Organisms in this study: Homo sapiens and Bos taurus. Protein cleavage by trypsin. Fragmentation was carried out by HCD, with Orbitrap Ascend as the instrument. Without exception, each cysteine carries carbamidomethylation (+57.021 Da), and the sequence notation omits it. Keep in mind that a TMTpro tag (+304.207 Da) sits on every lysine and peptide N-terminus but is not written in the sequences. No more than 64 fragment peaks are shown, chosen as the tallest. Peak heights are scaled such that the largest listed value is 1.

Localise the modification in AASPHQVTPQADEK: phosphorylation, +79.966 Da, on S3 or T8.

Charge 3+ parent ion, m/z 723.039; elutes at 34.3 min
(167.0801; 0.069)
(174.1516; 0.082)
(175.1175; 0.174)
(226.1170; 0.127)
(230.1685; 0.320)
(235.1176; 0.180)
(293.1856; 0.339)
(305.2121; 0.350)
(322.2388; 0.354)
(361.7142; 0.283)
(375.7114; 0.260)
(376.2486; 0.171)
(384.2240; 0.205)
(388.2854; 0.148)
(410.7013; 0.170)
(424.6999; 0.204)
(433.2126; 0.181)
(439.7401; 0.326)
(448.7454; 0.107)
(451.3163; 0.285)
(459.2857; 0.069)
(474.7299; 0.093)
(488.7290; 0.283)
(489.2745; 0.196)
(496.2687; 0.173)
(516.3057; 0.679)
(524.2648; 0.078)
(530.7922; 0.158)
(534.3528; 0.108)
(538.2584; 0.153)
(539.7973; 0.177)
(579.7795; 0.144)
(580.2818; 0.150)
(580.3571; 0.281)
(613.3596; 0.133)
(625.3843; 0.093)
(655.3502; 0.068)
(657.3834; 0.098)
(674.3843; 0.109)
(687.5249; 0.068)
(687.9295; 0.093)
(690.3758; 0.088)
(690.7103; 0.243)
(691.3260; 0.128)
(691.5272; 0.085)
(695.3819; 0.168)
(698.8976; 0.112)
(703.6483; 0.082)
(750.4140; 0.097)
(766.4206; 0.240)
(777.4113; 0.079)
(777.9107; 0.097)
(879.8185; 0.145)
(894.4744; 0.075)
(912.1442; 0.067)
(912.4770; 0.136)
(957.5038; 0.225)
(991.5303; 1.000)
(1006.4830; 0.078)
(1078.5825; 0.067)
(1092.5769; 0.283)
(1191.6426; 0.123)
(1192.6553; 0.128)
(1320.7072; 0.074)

The residue carrying it is S3: AAS[Phospho]PHQVTPQADEK. The evidence from b5^2 at 424.6999, b6^2 at 488.7290 and y7 at 1092.5769 fits S3 and not T8.

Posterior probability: 0.99
Annotated peaks:
* 451.3163 = y1 +K
* 580.3571 = y2 +E
* 695.3819 = y3 +D
* 766.4206 = y4 +A
* 894.4744 = y5 +Q
* 991.5303 = y6 +P
* 496.2687 = y6^2
* 1092.5769 = y7 +T
* 1191.6426 = y8 +V
* 777.4113 = y11^2 +PHQ
* 376.2486 = b1 +A
* 424.6999 = b5^2
* 488.7290 = b6^2 +Q
* 538.2584 = b7^2 +V
* 516.3057 = b3-98
* 613.3596 = b4-98
* 750.4140 = b5-98
* 375.7114 = b5-98^2
* 439.7401 = b6-98^2
* 489.2745 = b7-98^2
* 1078.5825 = b8-98
* 539.7973 = b8-98^2
* 579.7795 = b8-18^2
* 690.3758 = parent-98^3
* 226.1170 = internal PQ
* 235.1176 = internal PH
* 305.2121 = intact tag
* 580.2818 = b8-18^2 M+1
* 777.9107 = y11^2 M+1
* 1192.6553 = y8 M+1